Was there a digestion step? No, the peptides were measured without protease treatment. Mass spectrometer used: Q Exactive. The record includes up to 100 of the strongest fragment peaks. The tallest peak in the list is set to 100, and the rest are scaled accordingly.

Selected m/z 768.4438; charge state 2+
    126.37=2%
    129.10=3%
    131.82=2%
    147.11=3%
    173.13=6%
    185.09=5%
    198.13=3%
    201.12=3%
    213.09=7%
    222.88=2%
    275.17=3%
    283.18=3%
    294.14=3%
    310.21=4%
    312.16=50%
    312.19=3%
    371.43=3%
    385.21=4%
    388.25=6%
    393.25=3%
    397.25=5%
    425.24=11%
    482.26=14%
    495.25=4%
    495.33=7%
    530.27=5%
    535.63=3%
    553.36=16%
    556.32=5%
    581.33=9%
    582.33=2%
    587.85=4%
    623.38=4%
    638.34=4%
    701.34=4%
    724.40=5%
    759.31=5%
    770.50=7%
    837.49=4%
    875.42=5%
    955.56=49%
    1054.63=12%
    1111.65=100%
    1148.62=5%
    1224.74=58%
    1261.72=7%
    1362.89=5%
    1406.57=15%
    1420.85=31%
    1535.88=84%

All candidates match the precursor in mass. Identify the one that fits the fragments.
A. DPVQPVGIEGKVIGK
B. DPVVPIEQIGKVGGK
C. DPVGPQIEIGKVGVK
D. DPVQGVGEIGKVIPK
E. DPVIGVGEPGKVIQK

E. The b and y ion matches total 5 for A, 5 for B, 5 for C, 5 for D and 16 for E.

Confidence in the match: 99%
Labelled peaks:
ion	m/z
y1-H2O	129.10
y1	147.11
a2	185.09
b2	213.09
y2	275.17
int. PGK	283.18
b3-H2O	294.14
int. PVI	310.21
b3	312.16
y3	388.25
a4	397.25
b4	425.24
b5	482.26
int. PGKVI	495.33
y11++	556.32
b6	581.33
int. PGKVIQ	623.38
y9	955.56
y10	1054.63
y11	1111.65
b12	1148.62
y12	1224.74
b13	1261.72
y14	1420.85
prec	1535.88